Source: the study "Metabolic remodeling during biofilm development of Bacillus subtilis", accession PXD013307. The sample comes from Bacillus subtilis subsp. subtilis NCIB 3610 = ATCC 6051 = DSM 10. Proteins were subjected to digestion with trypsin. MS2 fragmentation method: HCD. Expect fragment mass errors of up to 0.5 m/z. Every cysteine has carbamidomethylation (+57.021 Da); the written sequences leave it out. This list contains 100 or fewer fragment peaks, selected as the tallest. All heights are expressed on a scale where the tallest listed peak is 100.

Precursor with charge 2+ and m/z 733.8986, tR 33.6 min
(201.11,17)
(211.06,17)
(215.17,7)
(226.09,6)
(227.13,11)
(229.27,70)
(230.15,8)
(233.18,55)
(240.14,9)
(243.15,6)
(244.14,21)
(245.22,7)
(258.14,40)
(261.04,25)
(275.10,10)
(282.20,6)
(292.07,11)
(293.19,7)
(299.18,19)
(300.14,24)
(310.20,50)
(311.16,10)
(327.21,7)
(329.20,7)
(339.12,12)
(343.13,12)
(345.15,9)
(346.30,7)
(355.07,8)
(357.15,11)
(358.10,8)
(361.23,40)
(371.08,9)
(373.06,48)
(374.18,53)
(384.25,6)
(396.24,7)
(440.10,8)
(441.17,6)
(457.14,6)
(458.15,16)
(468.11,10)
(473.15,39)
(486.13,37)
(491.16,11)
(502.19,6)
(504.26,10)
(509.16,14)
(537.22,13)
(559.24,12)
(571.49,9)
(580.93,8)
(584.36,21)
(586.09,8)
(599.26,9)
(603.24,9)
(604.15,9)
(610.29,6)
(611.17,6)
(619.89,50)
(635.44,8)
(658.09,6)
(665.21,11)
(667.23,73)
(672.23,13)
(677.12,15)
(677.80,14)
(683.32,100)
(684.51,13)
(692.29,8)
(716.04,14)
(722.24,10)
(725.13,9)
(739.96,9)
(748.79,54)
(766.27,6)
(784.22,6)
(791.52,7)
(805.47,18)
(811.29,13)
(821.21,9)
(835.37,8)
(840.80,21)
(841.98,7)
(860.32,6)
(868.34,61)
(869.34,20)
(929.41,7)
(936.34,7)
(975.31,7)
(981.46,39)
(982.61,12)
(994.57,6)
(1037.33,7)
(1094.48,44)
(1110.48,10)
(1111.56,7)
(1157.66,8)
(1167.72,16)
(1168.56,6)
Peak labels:
- a(2), 201.11
- b(2)-H2O, 211.06
- b(3)-H2O, 282.20
- y(2)-H2O, 292.07
- b(3), 300.14
- y(2), 310.20
- a(4), 329.20
- b(4)-H2O, 339.12
- b(4), 357.15
- a(5), 458.15
- b(5)-H2O, 468.11
- y(3), 473.15
- b(5), 486.13
- y(10)²⁺, 584.36
- b(6), 599.26
- y(11)²⁺, 619.89
- y(5)-H2O, 665.21
- y(5), 683.32
- y(5) M+1, 684.51
- p-H2O²⁺, 725.13
- b(8)-H2O, 766.27
- b(8), 784.22
- y(6), 811.29
- y(7), 868.34
- y(7) M+1, 869.34
- y(8), 981.46
- y(8) M+1, 982.61
- b(10), 994.57
- y(9), 1110.48
- y(9) M+1, 1111.56
- b(11), 1157.66
- y(10), 1167.72
- y(10) M+1, 1168.56
Interpretation: IDAGEIGKPIYYK (99%)
Monoisotopic mass: 1465.7817 Da | Error: +0.7 ppm | Protein: scyllo-inositol 2-dehydrogenase (NAD(+)) (iolX, P40332) | Position in protein: 140-152 | Protein's organism: Bacillus subtilis | Precursor neutral mass: 1465.783 Da